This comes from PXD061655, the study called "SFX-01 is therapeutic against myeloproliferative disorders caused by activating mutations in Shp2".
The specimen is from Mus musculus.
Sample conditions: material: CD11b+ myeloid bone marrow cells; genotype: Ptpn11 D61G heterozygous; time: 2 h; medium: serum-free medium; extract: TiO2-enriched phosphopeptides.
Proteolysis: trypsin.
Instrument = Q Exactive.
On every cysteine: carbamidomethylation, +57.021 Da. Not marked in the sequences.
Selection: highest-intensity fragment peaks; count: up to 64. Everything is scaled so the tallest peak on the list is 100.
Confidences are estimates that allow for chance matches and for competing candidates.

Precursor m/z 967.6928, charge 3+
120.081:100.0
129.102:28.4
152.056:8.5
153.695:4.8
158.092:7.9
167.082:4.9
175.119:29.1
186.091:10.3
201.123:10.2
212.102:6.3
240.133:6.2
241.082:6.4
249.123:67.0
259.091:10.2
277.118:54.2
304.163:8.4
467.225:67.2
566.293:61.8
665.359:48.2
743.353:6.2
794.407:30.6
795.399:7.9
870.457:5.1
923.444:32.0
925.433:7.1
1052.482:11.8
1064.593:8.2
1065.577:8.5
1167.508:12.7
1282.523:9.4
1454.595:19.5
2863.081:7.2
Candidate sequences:
#1 FEEDS[Phospho]DEKEEEGDDDEEEVVYER [99%]
Mods: phosphorylation on S5; Calculated mass: 2900.0557 Da; Precursor error: +0.3 ppm; Observed mass: 2900.057 Da; Order not fixed by the main ion series: F1-E2, E3-E11, G12-D13
Peak assignments: 175.119 y1, 304.163 y2, 467.225 y3, 566.293 y4, 665.359 y5, 794.407 y6, 923.444 y7, 1052.482 y8, 1167.508 y9, 1282.523 y10, 1454.595 y12, 277.118 b2, 158.092 y1-NH3, 249.123 a2, 241.082 int EE-H2O, 259.091 int EE, 120.081 immonium F